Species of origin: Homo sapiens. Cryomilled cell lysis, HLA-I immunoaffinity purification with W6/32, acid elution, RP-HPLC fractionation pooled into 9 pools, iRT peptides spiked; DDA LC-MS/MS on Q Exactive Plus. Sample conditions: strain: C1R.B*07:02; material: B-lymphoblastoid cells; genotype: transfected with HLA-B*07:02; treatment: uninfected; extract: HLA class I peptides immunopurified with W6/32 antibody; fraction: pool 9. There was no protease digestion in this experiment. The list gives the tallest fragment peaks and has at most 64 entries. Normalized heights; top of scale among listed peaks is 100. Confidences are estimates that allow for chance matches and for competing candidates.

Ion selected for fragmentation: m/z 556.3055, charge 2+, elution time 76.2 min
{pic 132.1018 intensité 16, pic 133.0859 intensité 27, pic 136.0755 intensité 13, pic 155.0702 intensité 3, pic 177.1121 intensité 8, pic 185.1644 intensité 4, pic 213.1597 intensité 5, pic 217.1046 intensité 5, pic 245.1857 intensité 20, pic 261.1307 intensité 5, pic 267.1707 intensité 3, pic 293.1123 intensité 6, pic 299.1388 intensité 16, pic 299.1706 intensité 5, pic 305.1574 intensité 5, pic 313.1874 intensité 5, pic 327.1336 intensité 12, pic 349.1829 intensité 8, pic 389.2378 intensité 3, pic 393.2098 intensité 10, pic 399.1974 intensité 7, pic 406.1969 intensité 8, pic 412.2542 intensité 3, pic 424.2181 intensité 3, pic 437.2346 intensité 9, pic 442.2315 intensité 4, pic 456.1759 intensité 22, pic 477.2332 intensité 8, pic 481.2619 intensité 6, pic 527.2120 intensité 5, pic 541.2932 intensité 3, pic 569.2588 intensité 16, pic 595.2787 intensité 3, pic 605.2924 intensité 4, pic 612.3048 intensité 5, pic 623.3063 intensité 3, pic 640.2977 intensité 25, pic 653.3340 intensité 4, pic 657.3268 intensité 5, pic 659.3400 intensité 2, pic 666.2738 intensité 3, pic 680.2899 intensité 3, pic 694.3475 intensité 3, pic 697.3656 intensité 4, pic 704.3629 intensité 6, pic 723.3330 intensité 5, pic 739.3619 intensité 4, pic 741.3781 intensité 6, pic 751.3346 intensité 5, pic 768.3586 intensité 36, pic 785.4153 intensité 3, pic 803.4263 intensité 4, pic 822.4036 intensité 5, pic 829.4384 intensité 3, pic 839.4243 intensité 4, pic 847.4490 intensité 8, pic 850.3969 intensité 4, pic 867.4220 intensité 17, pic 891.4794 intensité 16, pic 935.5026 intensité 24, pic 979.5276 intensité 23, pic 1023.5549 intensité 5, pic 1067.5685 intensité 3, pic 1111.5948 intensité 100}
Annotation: 132.1018 (y1 +L) | 245.1857 (y2 +L) | 327.1336 (b2 +YY) | 456.1759 (b3 +E) | 569.2588 (b4 +L) | 640.2977 (b5 +A) | 768.3586 (b6 +Q) | 867.4220 (b7 +V) | 751.3346 (b6-17) | 850.3969 (b7-17) | 299.1388 (a2) | 612.3048 (a5) | 839.4243 (a7) | 1111.5948 (prec) | 299.1706 (int AQV) | 313.1874 (int LAQ) | 406.1969 (int YEL) | 412.2542 (int LAQV) | 442.2315 (int ELAQ) | 477.2332 (int YELA) | 136.0755 (immonium Y)
Candidate peptides:
  YYELAQVLL - 0.99
Modified residues: none
Molecular formula: C54H82N10O15
Mass error: +0.3 ppm
Matched intensity: 55%
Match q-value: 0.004
Measured neutral mass: 1110.596 Da
Stretches of unproven order: none